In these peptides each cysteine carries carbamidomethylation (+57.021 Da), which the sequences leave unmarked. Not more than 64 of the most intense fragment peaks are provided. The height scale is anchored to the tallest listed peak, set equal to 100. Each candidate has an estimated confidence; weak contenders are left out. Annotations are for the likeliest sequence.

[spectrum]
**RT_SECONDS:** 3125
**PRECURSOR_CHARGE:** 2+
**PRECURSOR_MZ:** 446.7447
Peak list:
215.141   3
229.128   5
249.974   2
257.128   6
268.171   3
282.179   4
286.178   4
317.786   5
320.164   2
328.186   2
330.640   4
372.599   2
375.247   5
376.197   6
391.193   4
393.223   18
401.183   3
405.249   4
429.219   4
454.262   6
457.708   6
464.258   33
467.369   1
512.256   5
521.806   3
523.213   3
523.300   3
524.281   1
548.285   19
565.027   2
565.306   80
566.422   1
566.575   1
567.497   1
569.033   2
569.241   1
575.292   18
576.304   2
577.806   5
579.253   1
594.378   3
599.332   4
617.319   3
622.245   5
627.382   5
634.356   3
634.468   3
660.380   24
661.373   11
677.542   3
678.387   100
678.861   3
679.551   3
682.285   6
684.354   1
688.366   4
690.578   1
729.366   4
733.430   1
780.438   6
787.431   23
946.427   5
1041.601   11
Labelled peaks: 393.223 y3 +FAR, 464.258 y4 +A, 565.306 y5 +T, 678.387 y6 +L, 328.186 b3 +DVL, 229.128 y2-17, 376.197 y3-17, 548.285 y5-17, 660.380 y6-18, 391.193 internal-TAFA
Putative peptide: DVLTAFAR, almost certain
Modifications: none | Monoisotopic mass: 891.4814 Da | Intensity explained: 57% | Bond coverage: 4 of 7 | Residues whose order the peaks leave open: D1-V2, F6-R8

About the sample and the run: Proteins were proteolysed with trypsin. Data were collected on timsTOF Pro.